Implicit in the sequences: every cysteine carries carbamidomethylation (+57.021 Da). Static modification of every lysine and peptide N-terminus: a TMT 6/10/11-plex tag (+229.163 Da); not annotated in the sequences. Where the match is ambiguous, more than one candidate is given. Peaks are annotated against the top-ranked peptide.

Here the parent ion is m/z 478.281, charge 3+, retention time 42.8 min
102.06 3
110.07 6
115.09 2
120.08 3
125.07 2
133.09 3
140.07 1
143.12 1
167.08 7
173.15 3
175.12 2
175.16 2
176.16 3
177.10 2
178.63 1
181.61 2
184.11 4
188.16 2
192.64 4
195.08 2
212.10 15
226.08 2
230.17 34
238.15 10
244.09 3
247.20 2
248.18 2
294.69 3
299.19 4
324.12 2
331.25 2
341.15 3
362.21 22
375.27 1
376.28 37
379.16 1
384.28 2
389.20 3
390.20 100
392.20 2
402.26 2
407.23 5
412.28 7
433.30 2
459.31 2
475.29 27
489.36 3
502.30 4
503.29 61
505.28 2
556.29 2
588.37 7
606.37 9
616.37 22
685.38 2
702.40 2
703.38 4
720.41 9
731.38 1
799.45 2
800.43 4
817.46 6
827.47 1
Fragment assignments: y(1) 376.28, y(3) 606.37, y(4) 720.41, y(5) 817.46, b(1) 390.20, b(2) 503.29, b(3) 616.37, b(5) 827.47, y(2)-H2O 459.31, y(4)-H2O 702.40, y(4)-NH3 703.38, y(5)-H2O 799.45, y(5)-NH3 800.43, a(1) 362.21, a(2) 475.29, internal PN-CO 184.11, internal PN 212.10, internal NE-H2O 226.08, internal NE 244.09, internal PNE 341.15, E immonium 102.06, cleaved tag 230.17
Leading candidate: CIIPNETK (toss-up); else CLIPNETK (toss-up)
Neutral mass: 1431.821 Da

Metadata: Organism: Mus musculus. Proteomics of mouse muscle with chronic mTORC1 stimulation through muscle-specific Tsc1 deletion, with or without PKB/Akt stimulation, compared with controls. The study tests how mTORC1 drives ubiquitin-proteasome system stimulation and muscle atrophy. The proteins were cleaved with trypsin. The spectra were recorded on Q Exactive HF.